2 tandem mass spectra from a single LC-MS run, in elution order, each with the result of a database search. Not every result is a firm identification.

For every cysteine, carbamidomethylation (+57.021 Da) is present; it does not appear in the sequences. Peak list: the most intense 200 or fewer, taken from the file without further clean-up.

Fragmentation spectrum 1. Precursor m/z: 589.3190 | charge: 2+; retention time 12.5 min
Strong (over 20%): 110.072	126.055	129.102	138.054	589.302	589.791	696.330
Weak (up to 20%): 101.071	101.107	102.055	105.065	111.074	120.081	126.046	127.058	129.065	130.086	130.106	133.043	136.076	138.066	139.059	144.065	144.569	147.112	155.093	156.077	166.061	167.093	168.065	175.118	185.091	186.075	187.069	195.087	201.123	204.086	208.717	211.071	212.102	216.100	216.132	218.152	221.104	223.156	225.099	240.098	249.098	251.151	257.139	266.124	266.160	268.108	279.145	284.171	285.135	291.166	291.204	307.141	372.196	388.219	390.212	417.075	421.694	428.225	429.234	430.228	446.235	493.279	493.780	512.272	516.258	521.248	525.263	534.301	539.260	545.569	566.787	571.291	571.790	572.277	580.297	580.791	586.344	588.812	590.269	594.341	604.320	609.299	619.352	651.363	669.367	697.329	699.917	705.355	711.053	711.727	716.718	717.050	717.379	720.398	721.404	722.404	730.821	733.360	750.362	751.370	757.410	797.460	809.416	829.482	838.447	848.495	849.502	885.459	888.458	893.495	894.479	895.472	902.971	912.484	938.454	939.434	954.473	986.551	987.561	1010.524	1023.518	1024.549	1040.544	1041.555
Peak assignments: none
Rank 1: unidentified
Precursor neutral mass: 1176.623 Da

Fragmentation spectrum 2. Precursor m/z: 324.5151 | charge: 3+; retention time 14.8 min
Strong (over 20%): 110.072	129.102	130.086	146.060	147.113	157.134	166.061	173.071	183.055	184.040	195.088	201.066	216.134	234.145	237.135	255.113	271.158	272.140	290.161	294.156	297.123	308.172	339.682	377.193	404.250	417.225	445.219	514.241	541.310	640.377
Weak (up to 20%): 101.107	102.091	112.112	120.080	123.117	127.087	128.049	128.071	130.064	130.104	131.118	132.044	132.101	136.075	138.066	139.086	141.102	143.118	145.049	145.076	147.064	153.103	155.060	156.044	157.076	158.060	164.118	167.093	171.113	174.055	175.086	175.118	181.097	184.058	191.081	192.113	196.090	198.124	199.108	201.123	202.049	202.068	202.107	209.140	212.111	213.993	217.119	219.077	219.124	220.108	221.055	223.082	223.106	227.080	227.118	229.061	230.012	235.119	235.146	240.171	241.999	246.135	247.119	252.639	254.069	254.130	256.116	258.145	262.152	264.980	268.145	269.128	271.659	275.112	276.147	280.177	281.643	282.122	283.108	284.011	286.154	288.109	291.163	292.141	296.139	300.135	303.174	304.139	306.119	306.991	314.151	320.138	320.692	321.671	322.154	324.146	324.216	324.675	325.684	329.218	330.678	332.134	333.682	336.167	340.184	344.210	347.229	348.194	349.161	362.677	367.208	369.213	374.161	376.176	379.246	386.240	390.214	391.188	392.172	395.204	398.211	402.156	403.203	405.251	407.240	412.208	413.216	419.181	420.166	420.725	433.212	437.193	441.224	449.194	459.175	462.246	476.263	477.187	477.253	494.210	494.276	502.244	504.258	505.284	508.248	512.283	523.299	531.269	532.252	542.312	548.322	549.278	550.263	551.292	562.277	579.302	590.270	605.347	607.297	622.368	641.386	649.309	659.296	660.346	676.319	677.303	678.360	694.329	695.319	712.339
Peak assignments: none
Rank 1: unidentified
Precursor neutral mass: 970.523 Da

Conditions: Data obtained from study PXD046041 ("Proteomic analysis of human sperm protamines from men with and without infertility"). The biological material was derived from Homo sapiens. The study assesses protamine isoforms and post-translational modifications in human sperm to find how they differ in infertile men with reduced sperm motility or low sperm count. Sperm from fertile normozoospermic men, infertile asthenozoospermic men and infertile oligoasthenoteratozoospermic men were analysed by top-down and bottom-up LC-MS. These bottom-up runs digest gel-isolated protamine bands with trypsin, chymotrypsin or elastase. Sample details: material: sperm; extract: acid-extracted protamines, gel bands of protamine 1 and 2. Digestion was done with trypsin. Source instrument: Orbitrap Fusion Lumos.